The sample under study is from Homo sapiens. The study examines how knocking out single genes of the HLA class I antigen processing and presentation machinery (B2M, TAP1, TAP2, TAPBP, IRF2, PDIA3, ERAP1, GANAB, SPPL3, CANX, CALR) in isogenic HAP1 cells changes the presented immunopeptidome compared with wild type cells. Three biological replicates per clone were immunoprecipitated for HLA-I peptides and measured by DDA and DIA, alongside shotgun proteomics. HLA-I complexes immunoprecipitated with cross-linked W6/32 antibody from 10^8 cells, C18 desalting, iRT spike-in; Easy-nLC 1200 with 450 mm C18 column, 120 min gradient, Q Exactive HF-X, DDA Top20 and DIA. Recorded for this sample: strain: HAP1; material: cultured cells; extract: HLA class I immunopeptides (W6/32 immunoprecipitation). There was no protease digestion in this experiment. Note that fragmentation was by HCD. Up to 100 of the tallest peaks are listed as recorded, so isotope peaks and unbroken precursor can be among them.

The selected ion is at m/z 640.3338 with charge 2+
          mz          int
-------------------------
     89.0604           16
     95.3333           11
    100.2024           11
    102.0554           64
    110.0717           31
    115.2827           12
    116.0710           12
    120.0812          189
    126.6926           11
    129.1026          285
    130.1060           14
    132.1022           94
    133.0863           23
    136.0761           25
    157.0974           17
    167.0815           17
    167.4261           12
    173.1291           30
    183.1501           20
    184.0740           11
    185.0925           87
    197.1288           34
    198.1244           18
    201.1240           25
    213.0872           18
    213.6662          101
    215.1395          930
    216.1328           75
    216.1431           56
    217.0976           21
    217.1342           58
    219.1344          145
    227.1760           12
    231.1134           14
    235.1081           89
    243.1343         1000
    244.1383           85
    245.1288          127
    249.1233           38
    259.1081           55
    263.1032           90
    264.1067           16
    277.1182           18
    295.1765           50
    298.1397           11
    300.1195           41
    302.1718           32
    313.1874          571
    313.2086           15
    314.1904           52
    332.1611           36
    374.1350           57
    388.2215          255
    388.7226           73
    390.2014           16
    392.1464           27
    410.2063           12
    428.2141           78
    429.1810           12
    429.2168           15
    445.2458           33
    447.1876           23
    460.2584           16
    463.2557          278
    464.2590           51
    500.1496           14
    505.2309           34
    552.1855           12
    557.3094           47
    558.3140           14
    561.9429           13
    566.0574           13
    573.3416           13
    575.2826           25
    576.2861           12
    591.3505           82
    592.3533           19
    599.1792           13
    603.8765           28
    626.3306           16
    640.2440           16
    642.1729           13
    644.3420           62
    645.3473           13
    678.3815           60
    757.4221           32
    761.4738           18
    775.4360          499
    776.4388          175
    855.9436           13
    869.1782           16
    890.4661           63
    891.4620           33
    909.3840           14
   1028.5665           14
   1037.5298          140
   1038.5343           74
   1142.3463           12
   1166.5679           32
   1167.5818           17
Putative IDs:
1. IEFDPSKPFSL, 99%
Modified residues: none; Precursor mass error: +2.7 ppm; Matched intensity: 86%; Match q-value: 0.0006; From protein: DNA repair endonuclease XPF (ERCC4, Q92889); Protein positions: 759-769; Neutral mass: 1278.653 Da
Peak assignments:
102.0554: imm E
120.0812: imm F
132.1022: y1
157.0974: PS-CO internal
167.0815: PS-H2O internal
185.0925: PS internal
198.1244: SK-H2O internal
201.1240: y2-H2O
213.0872: DP internal
215.1395: a2
216.1328: SK internal
216.1431: a2 iso1
217.0976: FS-H2O internal
217.1342: PF-CO internal
219.1344: y2
235.1081: FS internal
243.1343: b2
244.1383: b2 iso1
245.1288: PF internal
249.1233: EF-CO internal
259.1081: EF-H2O internal
263.1032: FD internal
264.1067: FD internal iso1
277.1182: EF internal
295.1765: PSK-H2O internal
300.1195: DPS internal
313.1874: PSK internal
314.1904: PSK internal iso1
332.1611: PFS internal
374.1350: EFD-H2O internal
388.2215: y7^2+
388.7226: y7^2+ iso1
390.2014: b3
392.1464: EFD internal
428.2141: DPSK internal
429.2168: DPSK internal iso1
445.2458: y4-H2O
447.1876: FDPS internal
460.2584: SKPF internal
463.2557: y4
464.2590: y4 iso1
505.2309: b4
557.3094: PSKPF internal
558.3140: PSKPF internal iso1
573.3416: y5-H2O
575.2826: y10-NH3^2+
591.3505: y5
592.3533: y5 iso1
644.3420: PSKPFS internal
645.3473: PSKPFS internal iso1
678.3815: y6
757.4221: y7-H2O
775.4360: y7
776.4388: y7 iso1
890.4661: y8
891.4620: y8 iso1
1037.5298: y9
1038.5343: y9 iso1
1166.5679: y10